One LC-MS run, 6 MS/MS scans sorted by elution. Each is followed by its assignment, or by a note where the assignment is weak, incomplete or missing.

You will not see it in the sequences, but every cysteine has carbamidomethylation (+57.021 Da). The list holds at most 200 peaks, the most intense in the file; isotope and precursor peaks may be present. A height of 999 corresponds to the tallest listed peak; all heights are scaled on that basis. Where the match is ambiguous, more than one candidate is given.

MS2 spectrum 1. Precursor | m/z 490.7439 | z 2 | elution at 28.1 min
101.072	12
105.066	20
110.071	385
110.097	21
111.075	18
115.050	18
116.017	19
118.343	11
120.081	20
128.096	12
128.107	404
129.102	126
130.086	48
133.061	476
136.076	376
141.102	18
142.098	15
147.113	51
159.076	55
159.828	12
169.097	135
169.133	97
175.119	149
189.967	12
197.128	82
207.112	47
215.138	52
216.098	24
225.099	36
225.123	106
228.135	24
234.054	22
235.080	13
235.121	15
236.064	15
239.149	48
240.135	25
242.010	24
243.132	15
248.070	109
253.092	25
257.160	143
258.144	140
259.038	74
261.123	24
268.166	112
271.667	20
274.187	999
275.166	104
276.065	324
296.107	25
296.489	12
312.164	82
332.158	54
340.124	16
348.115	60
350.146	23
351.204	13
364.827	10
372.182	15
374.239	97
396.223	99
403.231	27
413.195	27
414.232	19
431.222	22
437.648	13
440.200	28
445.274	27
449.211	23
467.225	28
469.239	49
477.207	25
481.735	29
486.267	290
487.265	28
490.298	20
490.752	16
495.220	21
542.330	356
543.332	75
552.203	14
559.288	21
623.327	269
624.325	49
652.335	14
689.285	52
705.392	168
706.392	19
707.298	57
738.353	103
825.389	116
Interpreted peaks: 274.187 y2, 128.107 a1, 110.071 imm(H), 486.267 y4, 623.327 y5, 175.119 y1, 257.160 y2-17, 825.389 y7, 225.123 b2-18, 738.353 y6, 312.164 y5^2, 707.298 b6, 215.138 a2, 689.285 b6-18, 624.325 y5 M+1, 469.239 y4-17, 225.099 internal DH-28, 481.735 p-18^2, 467.225 a4, 413.195 y7^2, 477.207 b4-18, 253.092 internal DH, 350.146 internal DHP, 449.211 internal HPDV, 495.220 b4, 111.075 imm(H) M+1, 340.124 internal SDH, 243.132 b2, 235.121 y4-17^2
Plausible peptides: {"(+42.01)-LSDHPDVR": 0.90}
Monoisotopic mass: 979.4723 Da; Precursor mass error: +1.0 ppm; Matched intensity: 47%; Observed mass: 979.473 Da; Stretches of unproven order: P5-D6

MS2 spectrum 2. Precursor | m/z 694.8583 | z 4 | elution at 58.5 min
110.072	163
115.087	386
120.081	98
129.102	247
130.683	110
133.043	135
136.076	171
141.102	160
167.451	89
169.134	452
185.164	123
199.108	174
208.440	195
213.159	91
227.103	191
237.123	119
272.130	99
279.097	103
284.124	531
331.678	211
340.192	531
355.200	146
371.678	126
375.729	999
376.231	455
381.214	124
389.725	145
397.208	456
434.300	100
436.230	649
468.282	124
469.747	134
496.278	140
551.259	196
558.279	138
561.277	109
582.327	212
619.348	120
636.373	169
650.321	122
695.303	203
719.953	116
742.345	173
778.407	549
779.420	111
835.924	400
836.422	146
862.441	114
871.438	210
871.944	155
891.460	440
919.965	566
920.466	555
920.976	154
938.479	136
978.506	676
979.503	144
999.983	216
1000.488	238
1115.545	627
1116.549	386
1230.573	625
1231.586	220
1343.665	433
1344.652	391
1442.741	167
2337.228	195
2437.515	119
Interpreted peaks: 978.506 y8, 436.230 y3, 1115.545 y9, 1230.573 y10, 919.965 y16^2, 920.466 y16^2 M+1, 778.407 y13^2, 340.192 b6^2, 284.124 internal PAD, 397.208 internal PADL, 891.460 y7, 1343.665 y11, 835.924 y14^2, 1116.549 y9 M+1, 1000.488 y17^2 M+1, 1231.586 y10 M+1, 999.983 y17^2, 582.327 b5, 331.678 b6-17^2, 871.438 y15^2, 551.259 y4, 227.103 b2, 199.108 a2, 1442.741 y12, 110.072 imm(H), 871.944 y15^2 M+1, 920.976 y16^2 M+2, 355.200 b3, 836.422 y14^2 M+1, 389.725 b7^2, 979.503 y8 M+1, 496.278 internal PADLV, 558.279 y9^2, 938.479 b8, 133.043 imm(C(cam)), 469.747 b8^2, 468.282 b4, 381.214 b7-17^2, 185.164 internal LV-28, 650.321 y5, 862.441 y15-18^2, 272.130 y2-17, 120.081 imm(F), 213.159 internal LV
Plausible peptides: {"PEKINPVCPADLVIDHSIQVDFNR": 0.99}
Monoisotopic mass: 2775.4014 Da; Precursor mass error: +1.0 ppm; Matched intensity: 69%; Observed mass: 2775.404 Da; Cleavage: one end was not made by the enzyme; Stretches of unproven order: P1-E2, I18-Q19, F22-R24

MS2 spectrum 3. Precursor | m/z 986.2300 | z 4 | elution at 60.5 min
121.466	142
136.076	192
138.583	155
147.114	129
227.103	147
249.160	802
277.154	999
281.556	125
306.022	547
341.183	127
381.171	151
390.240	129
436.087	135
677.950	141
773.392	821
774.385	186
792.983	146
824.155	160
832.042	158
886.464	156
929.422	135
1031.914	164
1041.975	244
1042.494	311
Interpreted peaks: 277.154 b2, 773.392 y7, 249.160 a2, 1041.975 y19^2, 136.076 imm(Y), 886.464 y8, 227.103 internal PE, 147.114 y1, 390.240 b3, 341.183 internal PDK
Plausible peptides: {"IYIYPDKLGYETTDALPESSTCSSTLFLPHYASAK at M+3": 0.60}
Observed mass: 3940.891 Da (M+3 peak)

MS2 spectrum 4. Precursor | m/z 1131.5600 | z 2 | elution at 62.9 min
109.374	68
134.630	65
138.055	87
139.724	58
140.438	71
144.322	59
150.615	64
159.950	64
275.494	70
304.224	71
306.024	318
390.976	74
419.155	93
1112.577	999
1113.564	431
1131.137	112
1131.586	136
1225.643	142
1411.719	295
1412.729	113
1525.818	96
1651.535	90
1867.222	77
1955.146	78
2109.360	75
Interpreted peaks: 1112.577 y11, 1411.719 y13, 1225.643 y12, 1412.729 y13 M+1
Plausible peptides: {"ADCYVQLWLPTASPSPAQTR at M+1": 0.60}
Observed mass: 2261.105 Da (M+1 peak)

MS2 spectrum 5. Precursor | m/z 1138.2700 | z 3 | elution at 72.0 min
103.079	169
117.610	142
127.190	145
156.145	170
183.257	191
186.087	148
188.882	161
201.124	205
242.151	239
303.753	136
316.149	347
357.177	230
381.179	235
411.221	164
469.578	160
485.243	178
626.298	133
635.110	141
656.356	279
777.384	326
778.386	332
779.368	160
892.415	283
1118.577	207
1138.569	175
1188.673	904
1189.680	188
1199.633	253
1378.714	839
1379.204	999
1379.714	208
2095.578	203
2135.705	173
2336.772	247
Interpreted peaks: 1379.204 y24^2 M+1, 1188.673 y10, 1378.714 y24^2, 316.149 b3, 656.356 b6, 1199.633 y21^2, 357.177 internal DIQ, 1379.714 y24^2 M+2, 201.124 b2, 1189.680 y10 M+1, 411.221 b4-18
Plausible peptides: {"SLDIQVPNFPADETKGFHQVPFAPIVFIER at M+1": 0.60}
Observed mass: 3411.788 Da (M+1 peak)

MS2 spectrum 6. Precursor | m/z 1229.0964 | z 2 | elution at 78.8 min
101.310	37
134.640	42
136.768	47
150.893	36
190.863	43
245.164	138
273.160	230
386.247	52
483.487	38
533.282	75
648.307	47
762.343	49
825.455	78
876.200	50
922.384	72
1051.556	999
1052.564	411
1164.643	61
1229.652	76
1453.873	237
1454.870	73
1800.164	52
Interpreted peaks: 1051.556 y8, 1052.564 y8 M+1, 273.160 b2, 245.164 a2, 825.455 y6, 533.282 b4, 922.384 b7, 1164.643 y9, 386.247 b3, 762.343 b6, 648.307 b5
Plausible peptides: {"(+26.02)-VFIM(+15.99)DNCEELIPEYLNFIR": 0.90}
Monoisotopic mass: 2456.1756 Da; Precursor mass error: +1.1 ppm; Matched intensity: 75%; Observed mass: 2456.178 Da; Stretches of unproven order: V1-F2, E8-L10, P12-E13, Y14-R19

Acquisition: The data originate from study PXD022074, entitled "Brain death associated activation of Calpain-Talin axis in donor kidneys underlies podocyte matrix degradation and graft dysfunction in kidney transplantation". The biological material was derived from Homo sapiens. Sample details: run type: fraction series; material: kidney cortex biopsy, pooled; fraction: gel slice 08. Digested with trypsin. The spectra were recorded on Q Exactive HF.